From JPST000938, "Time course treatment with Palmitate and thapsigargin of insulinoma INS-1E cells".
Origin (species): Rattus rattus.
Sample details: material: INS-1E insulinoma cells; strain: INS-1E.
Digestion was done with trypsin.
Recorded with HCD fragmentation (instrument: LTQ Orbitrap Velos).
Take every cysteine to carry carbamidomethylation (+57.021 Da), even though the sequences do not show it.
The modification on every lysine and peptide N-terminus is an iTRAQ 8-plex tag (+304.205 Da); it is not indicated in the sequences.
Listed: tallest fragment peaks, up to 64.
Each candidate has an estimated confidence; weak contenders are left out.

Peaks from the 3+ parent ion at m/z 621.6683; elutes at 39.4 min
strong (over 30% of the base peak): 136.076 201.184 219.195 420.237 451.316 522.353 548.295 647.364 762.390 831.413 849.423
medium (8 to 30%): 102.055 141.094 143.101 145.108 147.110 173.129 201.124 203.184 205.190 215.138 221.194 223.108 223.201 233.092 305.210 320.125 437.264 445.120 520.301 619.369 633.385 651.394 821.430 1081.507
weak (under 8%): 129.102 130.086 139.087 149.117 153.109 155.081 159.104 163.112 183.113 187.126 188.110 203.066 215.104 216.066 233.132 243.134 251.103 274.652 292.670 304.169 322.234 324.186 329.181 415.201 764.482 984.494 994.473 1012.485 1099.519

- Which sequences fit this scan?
  DQVDSYSLEAK
Confidence in the match: firm

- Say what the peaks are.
  Imm-E (102.055) | Imm-Y (136.076) | int SL-CO (173.129) | int SL-H2O (183.113) | int SL (201.124) | int DS (203.066) | int VD (215.104) | int LE-CO (215.138) | int SY-CO (223.108) | int SY-H2O (233.092) | int LE (243.134) | int SY (251.103) | intact tag (305.210) | b1 (420.237) | y1 (451.316) | a2 (520.301) | y2 (522.353) | b2 (548.295) | a3 (619.369) | y3-H2O (633.385) | b3 (647.364) | y3 (651.394) | b4 (762.390) | y4 (764.482) | a5 (821.430) | b5-H2O (831.413) | b5 (849.423) | a6 (984.494) | b6-H2O (994.473) | b6 (1012.485) | b7-H2O (1081.507) | b7 (1099.519)

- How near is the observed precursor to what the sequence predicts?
  Taking 621.6700 as the calculated m/z, the error equals -2.8 ppm.

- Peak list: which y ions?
  y1, y2, y3 and y4.

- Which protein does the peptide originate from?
  Echinoderm microtubule-associated protein-like 1 (Eml1, Q4V8C3, Rattus norvegicus), residues 202 to 212.